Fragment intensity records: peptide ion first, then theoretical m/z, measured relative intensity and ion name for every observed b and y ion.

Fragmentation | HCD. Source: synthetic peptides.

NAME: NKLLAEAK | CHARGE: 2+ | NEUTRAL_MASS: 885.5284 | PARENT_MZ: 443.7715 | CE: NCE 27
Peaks
644.398|100 y6
531.314|53 y5
218.150|41 y2
243.145|22 b2
356.229|21 b3
386.750|20 y7 2+
418.230|18 y4
669.393|16 b6
147.113|9 y1
469.313|7 b4
347.193|4 y3
740.430|4 b7
772.493|4 y7
540.350|3 b5
END

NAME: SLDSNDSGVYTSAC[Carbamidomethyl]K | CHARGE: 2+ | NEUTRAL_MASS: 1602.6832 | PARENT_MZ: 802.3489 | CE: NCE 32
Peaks
729.324|100 y6
566.260|66 y5
465.213|61 y4
201.123|60 b2
972.445|57 y9
885.413|52 y8
307.143|51 y2
316.150|41 b3
1087.472|39 y10
1403.574|33 y13
378.181|29 y3
1288.547|27 y12
1201.515|23 y11
828.392|17 y7
147.113|12 y1
403.182|8 b4
632.252|6 b6
517.225|3 b5
875.374|3 b9
719.284|2 b7
776.306|2 b8
END

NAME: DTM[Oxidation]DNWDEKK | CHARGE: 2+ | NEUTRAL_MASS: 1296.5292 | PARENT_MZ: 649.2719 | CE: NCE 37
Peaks
275.208|100 y2
934.427|99 y7
147.113|77 y1
819.400|73 y6
519.277|66 y4
705.357|61 y5
404.250|59 y3
217.082|56 b2
541.235|25 y8 2+
1081.462|19 y8
364.117|18 b3
479.144|10 b4
591.758|8 y9 2+
593.187|8 b5
410.203|6 y6 2+
779.266|5 b6
467.717|3 y7 2+
END

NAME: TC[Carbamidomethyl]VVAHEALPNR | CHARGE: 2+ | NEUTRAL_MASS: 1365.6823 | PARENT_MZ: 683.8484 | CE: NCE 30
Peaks
836.437|100 y7
907.474|97 y8
262.086|83 b2
361.154|80 b3
1006.543|67 y9
386.215|64 y3
699.378|60 y6
570.336|40 y5
175.119|33 y1
553.309|33 y10 2+
1105.611|33 y10
503.775|30 y9 2+
981.482|26 b9
418.722|23 y7 2+
499.299|22 y4
633.325|21 y11 2+
797.361|20 b7
868.398|18 b8
460.222|17 b4
454.241|15 y8 2+
668.318|14 b6
531.260|11 b5
END

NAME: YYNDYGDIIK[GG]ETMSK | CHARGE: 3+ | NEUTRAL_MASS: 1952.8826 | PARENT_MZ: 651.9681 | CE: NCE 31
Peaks
837.413|100 y6
950.498|57 y7
595.276|43 y5
234.145|33 y2
814.385|33 y13 2+
1235.630|32 y10
475.752|31 y7 2+
466.233|26 y4
327.134|24 b2
757.364|24 y12 2+
147.113|23 y1
699.850|20 y11 2+
895.917|19 y14 2+
365.185|18 y3
419.210|15 y6 2+
556.204|15 b4
891.316|15 b7
532.294|13 y8 2+
1063.582|11 y8
1178.609|9 y9
618.319|7 y10 2+
1513.720|6 y12
END

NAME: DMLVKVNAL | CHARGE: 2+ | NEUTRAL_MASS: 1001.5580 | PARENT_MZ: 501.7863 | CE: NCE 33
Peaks
247.075|100 b2
643.414|76 y6
544.345|59 y5
756.498|51 y7
132.102|38 y1
360.159|38 b3
203.139|16 y2
800.433|11 b7
686.391|9 b6
871.471|9 b8
416.250|8 y4
459.227|8 b4
317.182|7 y3
436.239|1 b8 2+
587.322|1 b5
END

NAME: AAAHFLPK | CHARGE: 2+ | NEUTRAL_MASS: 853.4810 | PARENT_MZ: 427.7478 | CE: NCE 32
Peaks
244.166|100 y2
498.246|55 b5
321.192|54 y5 2+
611.330|52 b6
143.081|42 b2
356.711|37 y6 2+
392.229|33 y7 2+
147.113|29 y1
712.414|27 y6
351.178|25 b4
504.318|24 y4
641.377|20 y5
357.250|15 y3
783.451|7 y7
214.119|4 b3
708.383|1 b7
END

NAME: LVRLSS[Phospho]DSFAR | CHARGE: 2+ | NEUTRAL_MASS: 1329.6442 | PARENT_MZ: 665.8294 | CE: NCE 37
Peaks
480.257|100 y4
175.119|79 y1
369.261|31 b3
595.283|17 y5
213.160|16 b2
393.224|11 y3
246.156|7 y2
END

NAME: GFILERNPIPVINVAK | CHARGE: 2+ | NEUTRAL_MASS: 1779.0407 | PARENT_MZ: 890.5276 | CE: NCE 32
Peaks
1040.589|100 b9
218.150|45 y2
740.466|38 y7
431.265|32 b4
1236.710|27 b11
147.113|25 y1
830.452|24 b7
1349.790|20 y12
1463.837|20 b13
317.218|18 y3
544.345|17 y5
569.324|17 b10 2+
464.256|15 b8 2+
318.181|13 b3
618.859|12 b11 2+
716.409|11 b6
520.798|8 b9 2+
1562.905|8 b14
732.422|7 b13 2+
205.097|6 b2
675.399|6 y12 2+
781.956|6 b14 2+
927.505|6 b8
950.603|6 y9
1633.942|6 b15
610.877|4 y11 2+
560.308|2 b5
643.414|2 y6
731.941|2 y13 2+
788.483|2 y14 2+
1064.646|2 y10
1137.641|1 b10
END

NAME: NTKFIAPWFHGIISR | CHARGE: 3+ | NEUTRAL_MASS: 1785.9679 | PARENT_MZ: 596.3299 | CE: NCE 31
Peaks
556.804|100 y9 2+
545.341|61 y5
592.322|50 y10 2+
682.399|46 y6
722.398|37 y12 2+
341.703|33 y6 2+
829.468|25 y7
1112.600|24 y9
648.864|15 y11 2+
491.261|14 b4
675.382|13 b6
786.446|13 y13 2+
216.098|11 b2
415.238|11 y7 2+
1015.547|11 y8
508.277|10 y8 2+
375.235|8 y3
175.119|7 y1
488.319|7 y4
1183.637|7 y10
958.515|6 b8
344.193|5 b3
604.345|5 b5
1105.583|5 b9
262.151|3 y2
386.721|3 b7 2+
621.825|2 b10 2+
650.335|2 b11 2+
772.435|2 b7
1296.721|2 y11
553.295|1 b9 2+
END

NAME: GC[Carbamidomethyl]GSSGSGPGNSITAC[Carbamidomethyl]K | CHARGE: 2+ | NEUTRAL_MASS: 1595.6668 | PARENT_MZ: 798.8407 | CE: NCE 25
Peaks
1004.483|100 y10
479.228|91 y4
947.461|82 y9
1148.536|63 y12
307.143|53 y2
378.181|47 y3
690.315|47 y15 2+
1235.568|47 y13
1091.515|39 y11
679.344|33 y6
218.059|28 b2
1379.622|26 y15
362.113|19 b4
147.113|18 y1
1118.453|18 b13
593.198|17 b7
592.312|16 y5
275.081|15 b3
449.145|15 b5
650.220|15 b8
661.804|13 y14 2+
618.288|11 y13 2+
793.387|11 y7
1219.501|11 b14
506.166|10 b6
770.330|10 y16 2+
1322.600|10 y14
918.337|9 b11
850.409|8 y8
1290.538|8 b15
1450.569|7 b16
574.772|5 y12 2+
1005.369|5 b12
502.745|3 y10 2+
804.294|3 b10
474.234|2 y9 2+
546.261|2 y11 2+
747.273|1 b9
END

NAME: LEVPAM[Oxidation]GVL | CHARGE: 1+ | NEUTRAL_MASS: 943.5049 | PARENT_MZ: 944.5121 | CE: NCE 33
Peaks
603.317|100 y6
243.134|47 b2
702.385|13 y7
435.227|12 y4
342.202|11 b3
714.349|11 b7
506.264|6 y5
439.255|4 b4
657.328|3 b6
813.417|3 b8
132.102|2 y1
231.170|2 y2
288.192|1 y3
END

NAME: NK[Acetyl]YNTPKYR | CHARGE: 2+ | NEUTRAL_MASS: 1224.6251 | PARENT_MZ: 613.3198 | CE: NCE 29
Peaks
941.484|100 y7
285.156|81 b2
778.421|42 y6
563.330|37 y4
556.298|22 y8 2+
448.219|18 b3
664.378|17 y5
175.119|15 y1
471.246|5 y7 2+
338.182|4 y2
END